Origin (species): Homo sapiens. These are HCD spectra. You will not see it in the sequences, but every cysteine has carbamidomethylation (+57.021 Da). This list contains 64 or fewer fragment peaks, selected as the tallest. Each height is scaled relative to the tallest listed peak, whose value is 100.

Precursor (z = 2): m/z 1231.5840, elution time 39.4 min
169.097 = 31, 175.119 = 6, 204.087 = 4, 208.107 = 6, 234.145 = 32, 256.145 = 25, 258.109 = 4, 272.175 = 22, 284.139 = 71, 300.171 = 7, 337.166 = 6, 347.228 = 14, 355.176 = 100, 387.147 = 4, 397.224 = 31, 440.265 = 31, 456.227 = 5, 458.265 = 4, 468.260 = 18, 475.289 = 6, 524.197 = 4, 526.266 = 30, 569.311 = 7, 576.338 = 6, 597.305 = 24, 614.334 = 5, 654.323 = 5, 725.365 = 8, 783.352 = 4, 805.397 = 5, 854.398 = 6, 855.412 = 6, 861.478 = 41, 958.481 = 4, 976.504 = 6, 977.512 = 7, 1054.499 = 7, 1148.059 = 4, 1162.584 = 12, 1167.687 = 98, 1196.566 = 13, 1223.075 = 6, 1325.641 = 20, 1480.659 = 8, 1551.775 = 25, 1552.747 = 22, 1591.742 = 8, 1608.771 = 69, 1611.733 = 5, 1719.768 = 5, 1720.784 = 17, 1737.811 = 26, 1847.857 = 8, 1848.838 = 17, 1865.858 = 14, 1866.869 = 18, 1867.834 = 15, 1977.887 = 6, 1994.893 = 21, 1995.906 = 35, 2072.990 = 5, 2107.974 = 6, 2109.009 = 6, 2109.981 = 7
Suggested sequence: APWIEQEGPEYWDRETQISK
Confidence: near certain
Modified residues: none
Formula: C111H160N28O36
Monoisotopic mass: 2461.1550 Da
Mass error: -0.6 ppm
Explained intensity: 77%
Bonds covered: 14 of 19
Observed mass: 2461.153 Da
Identified fragments:
* 169.097 = b(2)
* 234.145 = y(2)
* 256.145 = internal PW-CO
* 258.109 = internal EQ
* 272.175 = internal WI-CO
* 284.139 = internal PW
* 300.171 = internal WI
* 337.166 = b(3)-H2O
* 347.228 = y(3)
* 355.176 = b(3)
* 397.224 = internal PWI
* 440.265 = a(4)
* 458.265 = y(4)-NH3
* 468.260 = b(4)
* 475.289 = y(4)
* 526.266 = internal PWIE
* 569.311 = a(5)
* 576.338 = y(5)
* 597.305 = b(5)
* 654.323 = y(10)-H2O^2
* 725.365 = b(6)
* 854.398 = b(7)
* 861.478 = y(7)
* 958.481 = y(8)-H2O
* 976.504 = y(8)
* 977.512 = y(8) isotope
* 1054.499 = y(17)^2
* 1162.584 = y(9)
* 1223.075 = parent-NH3^2
* 1325.641 = y(10)
* 1591.742 = y(13)-NH3
* 1608.771 = y(13)
* 1719.768 = y(14)-H2O
* 1720.784 = y(14)-NH3
* 1737.811 = y(14)
* 1847.857 = y(15)-H2O
* 1848.838 = y(15)-NH3
* 1865.858 = y(15)
* 1866.869 = y(15) isotope
* 1977.887 = y(16)-NH3
* 1994.893 = y(16)
* 1995.906 = y(16) isotope
* 2107.974 = y(17)